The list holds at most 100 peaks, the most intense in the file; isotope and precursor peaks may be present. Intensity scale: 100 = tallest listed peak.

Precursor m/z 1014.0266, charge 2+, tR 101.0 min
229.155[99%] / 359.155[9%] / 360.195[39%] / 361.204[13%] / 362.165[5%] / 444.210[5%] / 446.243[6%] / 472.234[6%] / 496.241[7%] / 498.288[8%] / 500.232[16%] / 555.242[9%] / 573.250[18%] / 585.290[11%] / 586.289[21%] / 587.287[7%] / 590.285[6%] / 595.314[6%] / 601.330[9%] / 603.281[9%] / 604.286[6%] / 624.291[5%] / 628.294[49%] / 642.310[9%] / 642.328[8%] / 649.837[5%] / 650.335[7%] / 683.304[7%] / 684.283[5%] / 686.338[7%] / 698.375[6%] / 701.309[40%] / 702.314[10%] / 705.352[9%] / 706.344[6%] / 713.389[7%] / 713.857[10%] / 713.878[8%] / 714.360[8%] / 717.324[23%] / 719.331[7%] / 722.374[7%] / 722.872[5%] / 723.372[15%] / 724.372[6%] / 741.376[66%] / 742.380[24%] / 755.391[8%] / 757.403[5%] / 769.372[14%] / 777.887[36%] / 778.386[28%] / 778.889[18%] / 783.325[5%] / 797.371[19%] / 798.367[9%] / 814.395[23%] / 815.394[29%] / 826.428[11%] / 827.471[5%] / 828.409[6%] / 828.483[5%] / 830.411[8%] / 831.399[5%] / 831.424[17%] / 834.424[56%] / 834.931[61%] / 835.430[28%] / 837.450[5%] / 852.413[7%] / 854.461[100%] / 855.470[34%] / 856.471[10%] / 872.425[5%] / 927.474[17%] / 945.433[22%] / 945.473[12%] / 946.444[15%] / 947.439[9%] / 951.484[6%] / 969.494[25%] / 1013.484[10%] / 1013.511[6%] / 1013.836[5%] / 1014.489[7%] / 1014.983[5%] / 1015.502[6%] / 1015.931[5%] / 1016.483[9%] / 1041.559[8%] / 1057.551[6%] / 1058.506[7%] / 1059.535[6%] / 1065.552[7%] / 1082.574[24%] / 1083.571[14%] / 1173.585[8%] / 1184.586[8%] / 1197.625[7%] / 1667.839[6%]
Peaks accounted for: 229.155 = y2; 360.195 = y3; 601.330 = y5; 831.424 = y7; 945.473 = y8; 1173.585 = y10; 500.232 = b5; 628.294 = b6; 741.376 = b7; 854.461 = b8; 969.494 = b9; 1082.574 = b10; 1667.839 = b15; 814.395 = y7-NH3; 927.474 = y8-H2O; 723.372 = b7-H2O; 837.450 = b8-NH3; 951.484 = b9-H2O; 1065.552 = b10-NH3; 359.155 = internal TEQ; 444.210 = internal DLNT; 724.372 = b7-H2O iso1; 742.380 = b7 iso1; 855.470 = b8 iso1; 856.471 = b8 iso2; 1083.571 = b10 iso1
Sequences that fit: {"GVDLDQLLDLNTEQLMPL": "very high, 99%"}
Precursor mass error: +4.6 ppm
Matched intensity: 43%

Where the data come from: Sample origin: Adineta vaga. Sample conditions: material: whole animal soluble protein extract. Cleavage enzyme: trypsin. The instrument in this experiment was timsTOF Pro.